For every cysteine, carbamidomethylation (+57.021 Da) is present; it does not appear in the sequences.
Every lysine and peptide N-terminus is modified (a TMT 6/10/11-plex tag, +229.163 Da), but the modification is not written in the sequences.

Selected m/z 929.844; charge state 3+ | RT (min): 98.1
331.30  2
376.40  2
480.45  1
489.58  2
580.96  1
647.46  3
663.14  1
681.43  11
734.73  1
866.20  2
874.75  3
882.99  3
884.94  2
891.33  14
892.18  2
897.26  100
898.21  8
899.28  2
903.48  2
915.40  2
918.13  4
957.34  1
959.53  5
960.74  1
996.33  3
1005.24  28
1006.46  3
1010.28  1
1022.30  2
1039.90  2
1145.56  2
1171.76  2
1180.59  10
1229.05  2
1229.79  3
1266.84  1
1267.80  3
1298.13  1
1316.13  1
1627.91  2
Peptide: TPALS[+79.9663]PQRPLTTQQPQSGTLK
Reliability: 98%
Alternative assignments: none in contention
Modified residues: phosphorylation on S5
Formula: C113[13C]8H206N31[15N]2O39P
Theoretical neutral mass: 2786.5097 Da
From protein: Synapsin-2 (Syn2, Q64332)
Location: 422-442
Precursor neutral mass: 2786.510 Da
Annotation: {"parent-H3PO4^3": 897.26, "y16^2": 1005.24, "b5-H3PO4": 681.43, "y19^2": 1180.59, "y7": 959.53, "y4": 647.46, "y16-H2O^2": 996.33, "b1": 331.30, "b14-H3PO4^2": 866.20, "b14^2": 915.40, "y13": 1627.91}

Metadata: Taxonomy: Mus musculus. The study asks how striatal RasGRP1 contributes to L-DOPA-induced dyskinesia in a 6-hydroxydopamine lesioned mouse model of Parkinson disease. Striatum from wild type and RasGRP1 knockout mice treated with L-DOPA was analysed by TMT-labelled phosphoproteomics, with both genotypes multiplexed in each plex. Conditions of this sample: material: striatum; treatment: L-DOPA; extract: phosphopeptide enrichment (Fe-NTA). Proteins were cut into peptides with trypsin. Instrument and fragmentation method: Orbitrap Fusion, CID. Fragment m/z values are accurate only to about 0.5.